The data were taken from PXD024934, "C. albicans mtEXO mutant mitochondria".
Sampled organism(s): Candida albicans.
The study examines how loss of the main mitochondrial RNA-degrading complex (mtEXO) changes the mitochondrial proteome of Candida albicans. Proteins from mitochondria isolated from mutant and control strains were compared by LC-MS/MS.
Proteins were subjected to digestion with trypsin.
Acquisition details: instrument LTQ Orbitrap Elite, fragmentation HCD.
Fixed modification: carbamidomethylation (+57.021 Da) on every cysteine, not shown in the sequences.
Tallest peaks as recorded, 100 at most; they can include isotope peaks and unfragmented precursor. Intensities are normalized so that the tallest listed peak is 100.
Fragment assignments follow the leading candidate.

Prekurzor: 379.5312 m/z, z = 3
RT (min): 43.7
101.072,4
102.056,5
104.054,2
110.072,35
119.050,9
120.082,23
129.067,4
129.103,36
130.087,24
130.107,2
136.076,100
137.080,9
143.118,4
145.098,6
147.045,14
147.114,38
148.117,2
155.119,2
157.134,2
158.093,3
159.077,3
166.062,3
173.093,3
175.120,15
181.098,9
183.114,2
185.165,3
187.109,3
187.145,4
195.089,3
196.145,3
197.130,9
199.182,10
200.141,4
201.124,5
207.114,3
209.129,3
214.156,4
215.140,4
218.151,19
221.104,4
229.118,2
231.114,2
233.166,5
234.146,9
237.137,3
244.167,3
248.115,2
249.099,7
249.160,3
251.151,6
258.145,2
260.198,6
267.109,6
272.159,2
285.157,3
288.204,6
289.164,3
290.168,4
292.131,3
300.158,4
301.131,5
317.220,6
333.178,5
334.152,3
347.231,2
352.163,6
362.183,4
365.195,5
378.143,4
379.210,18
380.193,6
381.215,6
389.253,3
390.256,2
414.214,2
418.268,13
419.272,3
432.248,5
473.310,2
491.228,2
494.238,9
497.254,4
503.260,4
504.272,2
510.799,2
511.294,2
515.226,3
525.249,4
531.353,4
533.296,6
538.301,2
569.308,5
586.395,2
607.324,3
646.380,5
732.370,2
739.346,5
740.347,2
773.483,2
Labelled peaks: 147.11 y1, 218.15 y2, 333.18 y3, 432.25 y4, 569.31 y5, 285.16 y5++, 732.37 y6, 292.13 b2, 129.10 y1-H2O, 130.09 y1-NH3, 200.14 y2-H2O, 201.12 y2-NH3, 352.16 internal HVD, 414.21 internal LYH, 515.23 internal YHVD, 101.07 Imm-Q, 110.07 Imm-H, 136.08 Imm-Y, 130.11 y1-H2O isotope, 137.08 Imm-Y isotope, 148.12 y1 isotope
ID: YQLYHVDAK
Confidence: firm
Modifications: none
Elemental formula: C53H77N13O15
Theoretical neutral mass: 1135.5662 Da
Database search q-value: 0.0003
Protein: ATPase expression protein 2, mitochondrial (CAALFM_C306740WA, Q5ADL2)
Residues: 544-552
Organism: Candida albicans
Stretches of unproven order: Y1-Q2
Likely co-fragmented peptide: VQHEIITGLK, 3+, precursor 379.89. Ions: 260.20 y2, 317.22 y3, 365.20 b3, 418.27 y4, 494.24 b4, 531.35 y5, 607.32 b5, 773.48 y7